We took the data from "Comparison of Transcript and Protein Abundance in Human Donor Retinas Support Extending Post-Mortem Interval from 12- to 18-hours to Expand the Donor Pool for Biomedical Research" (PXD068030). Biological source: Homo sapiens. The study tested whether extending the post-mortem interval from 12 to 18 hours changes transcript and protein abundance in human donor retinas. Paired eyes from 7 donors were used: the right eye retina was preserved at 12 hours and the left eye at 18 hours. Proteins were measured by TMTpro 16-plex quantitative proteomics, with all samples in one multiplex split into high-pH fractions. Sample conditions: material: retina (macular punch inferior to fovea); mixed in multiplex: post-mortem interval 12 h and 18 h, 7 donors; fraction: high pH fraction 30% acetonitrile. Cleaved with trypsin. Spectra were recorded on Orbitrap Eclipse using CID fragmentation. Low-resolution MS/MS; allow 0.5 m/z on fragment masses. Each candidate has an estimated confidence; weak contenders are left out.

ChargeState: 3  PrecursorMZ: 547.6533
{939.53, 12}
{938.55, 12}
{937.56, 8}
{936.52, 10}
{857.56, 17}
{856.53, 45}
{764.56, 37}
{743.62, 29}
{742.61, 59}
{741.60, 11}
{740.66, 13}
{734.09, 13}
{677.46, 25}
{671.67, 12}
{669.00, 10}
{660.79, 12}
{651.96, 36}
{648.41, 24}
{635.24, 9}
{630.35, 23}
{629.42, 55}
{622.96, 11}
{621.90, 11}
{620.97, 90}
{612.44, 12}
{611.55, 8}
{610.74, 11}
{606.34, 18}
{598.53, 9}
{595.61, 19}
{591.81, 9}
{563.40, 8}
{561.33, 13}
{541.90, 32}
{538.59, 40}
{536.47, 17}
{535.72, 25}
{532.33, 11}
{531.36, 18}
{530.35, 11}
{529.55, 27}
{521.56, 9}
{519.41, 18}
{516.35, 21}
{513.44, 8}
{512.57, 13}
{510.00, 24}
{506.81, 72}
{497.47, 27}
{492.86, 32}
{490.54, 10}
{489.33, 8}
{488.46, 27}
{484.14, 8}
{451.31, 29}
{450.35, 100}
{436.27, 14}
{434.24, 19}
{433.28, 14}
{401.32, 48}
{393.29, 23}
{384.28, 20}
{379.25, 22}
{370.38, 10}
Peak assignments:
401.32	y(3) +LLR
516.35	y(4) +D
629.42	y(5) +L
742.61	y(6) +I
856.53	y(7) +N
497.47	y(8)^2 +H
433.28	b(1) +(tmtpro)-Q
561.33	b(2) +Q
648.41	b(3) +S
393.29	b(4)^2 +H
450.35	b(5)^2 +N
506.81	b(6)^2 +I
563.40	b(7)^2 +L
620.97	b(8)^2 +D
677.46	b(9)^2 +L
734.09	b(10)^2 +L
541.90	p-18^3
743.62	y(6) iso1
857.56	y(7) iso1
Likeliest peptide: (tmtpro)-QQSHNILDLLR (99%)
Mods: a TMTpro tag on the N-terminus
Monoisotopic mass: 1639.9330 Da
Mass error: +3.1 ppm
Bonds covered: 10 of 10
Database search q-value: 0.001
Source protein: Organic cation/carnitine transporter 2 (SLC22A5, O76082)
Order taken from the database: none